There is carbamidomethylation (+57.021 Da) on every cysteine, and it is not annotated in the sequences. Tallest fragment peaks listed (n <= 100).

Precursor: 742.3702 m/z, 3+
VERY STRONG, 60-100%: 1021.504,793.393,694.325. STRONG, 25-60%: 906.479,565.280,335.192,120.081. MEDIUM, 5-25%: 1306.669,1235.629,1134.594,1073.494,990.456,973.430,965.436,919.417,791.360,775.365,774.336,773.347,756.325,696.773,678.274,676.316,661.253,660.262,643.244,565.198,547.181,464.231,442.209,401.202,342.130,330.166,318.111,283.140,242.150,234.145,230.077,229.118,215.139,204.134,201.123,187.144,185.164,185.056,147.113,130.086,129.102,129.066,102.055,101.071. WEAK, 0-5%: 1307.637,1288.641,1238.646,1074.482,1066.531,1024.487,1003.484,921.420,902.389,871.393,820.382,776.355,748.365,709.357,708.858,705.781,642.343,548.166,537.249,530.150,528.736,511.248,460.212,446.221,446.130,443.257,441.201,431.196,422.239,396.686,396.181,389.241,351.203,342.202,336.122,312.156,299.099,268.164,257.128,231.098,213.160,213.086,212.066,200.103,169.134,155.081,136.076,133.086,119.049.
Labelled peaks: 147.113 (y1); 234.145 (y2); 335.192 (y3); 464.231 (y4); 565.280 (y5); 694.325 (y6); 793.393 (y7); 906.479 (y8); 1021.504 (y9); 1134.594 (y10); 1235.629 (y11); 1306.669 (y12); 230.077 (b2); 565.198 (b5); 678.274 (b6); 791.360 (b7); 919.417 (b8); 990.456 (b9); 129.102 (y1-H2O); 130.086 (y1-NH3); 446.221 (y4-H2O); 676.316 (y6-H2O); 1003.484 (y9-H2O); 708.858 (y13-H2O^2); 709.357 (y13-NH3^2); 212.066 (b2-H2O); 299.099 (b3-H2O); 446.130 (b4-H2O); 547.181 (b5-H2O); 548.166 (b5-NH3); 660.262 (b6-H2O); 661.253 (b6-NH3); 773.347 (b7-H2O); 774.336 (b7-NH3); 902.389 (b8-NH3); 973.430 (b9-NH3); 1073.494 (b10-H2O); 1074.482 (b10-NH3); 185.164 (int IV-CO); 187.144 (int TL-CO); 200.103 (int QA); 201.123 (int LD-CO); 213.086 (int ET-H2O); 213.160 (int IV); 215.139 (int TL); 229.118 (int LD); 231.098 (int ET); 242.150 (int LQ); 312.156 (int TLD-H2O); 318.111 (int SM[Oxidation]T-H2O); 330.166 (int TLD); 336.122 (int SM[Oxidation]T); 342.202 (int LDI); 401.202 (int ATLD); 101.071 (Imm-Q); 102.055 (Imm-E)
Leading candidate: DNSM[Oxidation]TLLQATLDIVETETSK, probability 0.99
Calculated mass: 2224.0781 Da; Backbone bonds with an ion: 16 of 19; Protein: 24-hydroxycholesterol 7-alpha-hydroxylase (CYP39A1, Q9NYL5); Residues: 241-260; Organism: Homo sapiens; Neutral mass: 2224.089 Da; Stretches of unproven order: D1-N2, S3-T5

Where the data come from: Source organism: Homo sapiens. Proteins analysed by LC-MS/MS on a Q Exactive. The sample: method: Q Exactive, LC-MS/MS. Enzymatic digestion was performed using trypsin. Fragmentation | HCD.